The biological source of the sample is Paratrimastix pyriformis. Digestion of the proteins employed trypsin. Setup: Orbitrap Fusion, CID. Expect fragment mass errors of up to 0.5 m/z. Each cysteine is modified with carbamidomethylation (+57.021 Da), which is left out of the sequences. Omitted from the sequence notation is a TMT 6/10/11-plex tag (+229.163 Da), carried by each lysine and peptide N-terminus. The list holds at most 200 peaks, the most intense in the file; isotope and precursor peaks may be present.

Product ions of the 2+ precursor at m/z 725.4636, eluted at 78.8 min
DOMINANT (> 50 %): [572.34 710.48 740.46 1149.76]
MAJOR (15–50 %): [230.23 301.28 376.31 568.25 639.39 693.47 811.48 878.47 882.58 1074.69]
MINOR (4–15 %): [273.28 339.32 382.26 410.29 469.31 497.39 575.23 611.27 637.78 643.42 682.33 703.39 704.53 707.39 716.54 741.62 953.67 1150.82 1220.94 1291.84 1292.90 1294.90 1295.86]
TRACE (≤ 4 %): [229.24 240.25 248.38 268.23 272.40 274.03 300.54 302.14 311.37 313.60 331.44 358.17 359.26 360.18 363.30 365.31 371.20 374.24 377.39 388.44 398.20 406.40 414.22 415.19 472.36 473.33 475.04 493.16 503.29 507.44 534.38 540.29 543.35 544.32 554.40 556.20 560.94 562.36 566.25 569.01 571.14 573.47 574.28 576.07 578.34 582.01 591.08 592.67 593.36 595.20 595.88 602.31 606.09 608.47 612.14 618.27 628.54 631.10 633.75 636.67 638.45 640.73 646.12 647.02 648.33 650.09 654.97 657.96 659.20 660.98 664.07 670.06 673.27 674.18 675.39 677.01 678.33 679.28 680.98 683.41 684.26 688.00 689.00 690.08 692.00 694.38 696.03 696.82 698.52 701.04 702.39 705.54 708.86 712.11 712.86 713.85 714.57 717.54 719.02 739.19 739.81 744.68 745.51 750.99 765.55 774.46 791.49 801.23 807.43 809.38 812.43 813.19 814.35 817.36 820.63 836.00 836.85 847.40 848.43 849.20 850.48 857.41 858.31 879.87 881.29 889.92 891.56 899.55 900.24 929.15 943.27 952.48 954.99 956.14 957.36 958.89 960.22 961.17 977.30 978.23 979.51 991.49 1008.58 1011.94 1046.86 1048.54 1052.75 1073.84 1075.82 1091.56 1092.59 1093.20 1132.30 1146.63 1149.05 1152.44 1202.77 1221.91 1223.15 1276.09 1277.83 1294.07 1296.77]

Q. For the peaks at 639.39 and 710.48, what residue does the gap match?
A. The gap is 71.09, which matches alanine (A), residue mass 71.04.

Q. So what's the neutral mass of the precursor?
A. (m/z − 1.00728) × 2 = 1448.913 Da.

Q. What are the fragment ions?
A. 376.31 y1, 572.34 y3, 643.42 y4, 740.46 y5, 811.48 y6, 882.58 y7, 953.67 y8, 1052.75 y9, 1149.76 y10, 575.23 y10++, 301.28 b1, 497.39 b3, 568.25 b4, 639.39 b5, 710.48 b6, 878.47 b8, 1074.69 b10, 693.47 b6-NH3, 273.28 a1, 469.31 a3, 850.48 a8, 716.54 precursor-H2O++, 377.39 y1 iso1, 573.47 y3 iso1, 694.38 b6-NH3 iso1, 741.62 y5 iso1, 812.43 y6 iso1, 1075.82 b10 iso1, 1150.82 y10 iso1

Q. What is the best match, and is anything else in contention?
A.
1. APVAAAPAPVK [high]